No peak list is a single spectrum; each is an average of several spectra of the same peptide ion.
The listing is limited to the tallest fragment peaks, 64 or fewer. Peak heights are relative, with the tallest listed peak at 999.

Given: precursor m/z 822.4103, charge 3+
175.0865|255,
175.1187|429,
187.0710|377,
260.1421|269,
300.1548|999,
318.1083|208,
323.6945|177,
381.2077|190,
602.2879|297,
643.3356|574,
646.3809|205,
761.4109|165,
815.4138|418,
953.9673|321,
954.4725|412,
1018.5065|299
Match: DALMKYETIDAPQIDDLMARR (probable)
Calculated mass: 2464.2090 Da | Share of listed intensity explained: 74% | Bond coverage: 7 of 20 | Stretches of unproven order: D1-A2, M4-K5, Y6-D10, A11-D15, L17-R20
Ions assigned: 175.1187 = y1, 187.0710 = b2, 260.1421 = internal MK, 300.1548 = b3, 323.6945 = y5 2+, 381.2077 = y6 2+, 643.3356 = y11 2+, 646.3809 = y5, 761.4109 = y6, 953.9673 = y16 2+, 954.4725 = y16 2+ M+1

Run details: This one is from Escherichia coli. Fragmentation technique: HCD.